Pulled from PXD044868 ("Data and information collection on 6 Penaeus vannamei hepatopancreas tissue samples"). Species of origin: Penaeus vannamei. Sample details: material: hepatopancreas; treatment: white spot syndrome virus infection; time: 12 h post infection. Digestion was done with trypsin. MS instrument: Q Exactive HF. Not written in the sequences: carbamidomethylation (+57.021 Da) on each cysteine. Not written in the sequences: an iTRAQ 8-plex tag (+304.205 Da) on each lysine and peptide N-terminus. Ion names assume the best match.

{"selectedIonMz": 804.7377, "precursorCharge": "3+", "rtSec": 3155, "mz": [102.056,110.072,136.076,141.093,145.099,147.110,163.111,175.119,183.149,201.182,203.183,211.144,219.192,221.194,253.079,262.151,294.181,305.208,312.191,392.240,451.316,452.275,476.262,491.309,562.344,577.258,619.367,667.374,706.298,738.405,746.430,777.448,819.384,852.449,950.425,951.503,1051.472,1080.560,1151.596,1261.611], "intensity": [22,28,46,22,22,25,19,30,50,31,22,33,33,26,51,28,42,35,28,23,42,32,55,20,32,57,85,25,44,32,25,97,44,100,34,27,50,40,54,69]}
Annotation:
m/z 102.056: E immonium
m/z 175.119: y_1
m/z 183.149: internal PL-CO
m/z 211.144: internal PL
m/z 262.151: y_2
m/z 294.181: internal PLT-H2O
m/z 312.191: internal PLT
m/z 452.275: b_1
m/z 577.258: y_5
m/z 667.374: b_4
m/z 706.298: y_6
m/z 738.405: b_5
m/z 819.384: y_7
m/z 852.449: b_6
m/z 950.425: y_8
m/z 1051.472: y_9
m/z 1080.560: b_8
m/z 1151.596: b_9
m/z 1261.611: y_11
First choice: FGGTANVEAPLTMIEGEESR
Certainty: 99%
Monoisotopic mass: 2411.1945 Da
Error: -1.4 ppm
Cleavages seen: 13 of 19
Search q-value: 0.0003
Protein match: VWFA domain-containing protein (C7M84_015310, A0A423SR26)
Location: 349-368
Taxon: Penaeus vannamei
Residues whose order the peaks leave open: G2-T4, V7-E8, P10-L11, G16-E18